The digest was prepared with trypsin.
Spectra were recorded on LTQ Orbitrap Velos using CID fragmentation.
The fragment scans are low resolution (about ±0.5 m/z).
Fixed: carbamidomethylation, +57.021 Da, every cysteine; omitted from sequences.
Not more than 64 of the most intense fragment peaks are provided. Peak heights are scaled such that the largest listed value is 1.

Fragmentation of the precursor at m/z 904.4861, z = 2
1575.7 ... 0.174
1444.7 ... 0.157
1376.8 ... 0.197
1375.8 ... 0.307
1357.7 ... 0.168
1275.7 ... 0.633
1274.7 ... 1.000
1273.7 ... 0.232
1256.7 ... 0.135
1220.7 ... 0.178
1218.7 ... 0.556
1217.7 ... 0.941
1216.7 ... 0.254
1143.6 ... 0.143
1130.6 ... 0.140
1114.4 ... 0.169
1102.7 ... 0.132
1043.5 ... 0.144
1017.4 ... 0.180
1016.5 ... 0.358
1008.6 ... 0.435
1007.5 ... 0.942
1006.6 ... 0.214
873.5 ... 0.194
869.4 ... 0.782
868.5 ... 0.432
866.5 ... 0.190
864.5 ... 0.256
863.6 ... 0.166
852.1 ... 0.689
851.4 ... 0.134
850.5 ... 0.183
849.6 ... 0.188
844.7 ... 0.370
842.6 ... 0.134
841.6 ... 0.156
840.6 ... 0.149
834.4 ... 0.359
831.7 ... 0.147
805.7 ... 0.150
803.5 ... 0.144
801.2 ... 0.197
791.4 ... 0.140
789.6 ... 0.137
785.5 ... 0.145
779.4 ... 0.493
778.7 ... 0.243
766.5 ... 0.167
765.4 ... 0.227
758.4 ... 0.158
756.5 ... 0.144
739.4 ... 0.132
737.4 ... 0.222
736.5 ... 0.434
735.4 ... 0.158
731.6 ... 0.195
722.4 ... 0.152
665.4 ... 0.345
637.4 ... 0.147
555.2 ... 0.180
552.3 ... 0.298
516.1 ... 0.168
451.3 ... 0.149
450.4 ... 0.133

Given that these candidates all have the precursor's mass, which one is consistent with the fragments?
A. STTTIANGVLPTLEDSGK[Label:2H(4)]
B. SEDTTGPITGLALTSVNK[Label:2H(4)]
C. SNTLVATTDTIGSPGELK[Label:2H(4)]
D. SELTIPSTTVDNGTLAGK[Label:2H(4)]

Candidate B. Matched b and y ions per candidate: 1 for A, 16 for B, 2 for C and 1 for D.

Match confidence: confident, 99%
Explained peaks: 451.3: y4, 516.1: b5-H2O, 552.3: y5, 665.4: y6, 736.5: y7, 737.4: y7 isotope, 801.2: b8, 849.6: y8, 1007.5: y10, 1008.6: y10 isotope, 1102.7: y11-H2O, 1143.6: b12, 1217.7: y12, 1218.7: y12 isotope, 1256.7: b13 or y13-H2O, 1274.7: y13, 1275.7: y13 isotope, 1357.7: b14 or y14-H2O, 1375.8: y14, 1376.8: y14 isotope, 1444.7: b15